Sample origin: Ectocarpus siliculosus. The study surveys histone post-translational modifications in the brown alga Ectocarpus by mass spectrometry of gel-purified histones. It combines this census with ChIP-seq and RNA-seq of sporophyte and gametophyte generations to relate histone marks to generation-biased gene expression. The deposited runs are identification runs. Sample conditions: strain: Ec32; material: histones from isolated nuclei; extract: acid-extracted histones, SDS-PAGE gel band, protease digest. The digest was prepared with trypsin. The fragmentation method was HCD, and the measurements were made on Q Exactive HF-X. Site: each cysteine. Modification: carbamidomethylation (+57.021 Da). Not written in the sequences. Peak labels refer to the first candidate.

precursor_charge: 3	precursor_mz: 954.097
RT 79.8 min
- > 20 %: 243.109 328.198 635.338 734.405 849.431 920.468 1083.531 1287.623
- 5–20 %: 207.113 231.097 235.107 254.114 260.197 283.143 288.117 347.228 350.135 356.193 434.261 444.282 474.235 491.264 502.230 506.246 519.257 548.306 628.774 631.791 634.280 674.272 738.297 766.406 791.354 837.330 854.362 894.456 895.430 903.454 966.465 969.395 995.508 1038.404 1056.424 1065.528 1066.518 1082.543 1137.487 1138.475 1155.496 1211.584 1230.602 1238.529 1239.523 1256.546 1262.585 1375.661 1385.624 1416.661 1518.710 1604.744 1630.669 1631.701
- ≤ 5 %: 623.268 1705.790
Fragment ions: {"260.20": "y(2) +LK", "347.23": "y(3) +S", "434.26": "y(4) +S", "548.31": "y(5) +N", "635.34": "y(6) +S", "734.41": "y(7) +V", "849.43": "y(8) +D", "920.47": "y(9) +A", "1083.53": "y(10) +Y", "1230.60": "y(11) +F", "1287.62": "y(12) +G", "1416.66": "y(13) +E", "1604.74": "y(15) +ST", "1705.79": "y(16) +T", "243.11": "b(3) +AGN", "356.19": "b(4) +L", "519.26": "b(5) +Y", "634.28": "b(6) +D", "854.36": "b(8) +GY", "969.40": "b(9) +D", "1056.42": "b(10) +S", "1155.50": "b(11) +V", "1256.55": "b(12) +T", "1065.53": "y(10)-18", "502.23": "b(5)-17", "674.27": "b(7)-17", "1137.49": "b(11)-18", "1138.48": "b(11)-17", "1238.53": "b(12)-18", "1239.52": "b(12)-17", "328.20": "a(4)", "491.26": "a(5)", "207.11": "int. YA-28", "231.10": "int. TE", "235.11": "int. YA", "288.12": "int. TEG", "350.14": "int. YAD"}
Putative peptide: AGNLYDGYDSVTSTEGFYADVSNSSLK
Confidence in the match: 99%
Mods: none
Chemical formula: C124H182N30O48
Monoisotopic mass: 2859.2723 Da
Intensity explained: 78%
Bond coverage: 21 of 26
Protein's organism: Ectocarpus siliculosus
Order taken from the database: A1-N3, G7-Y8, S13-T14, L26-K27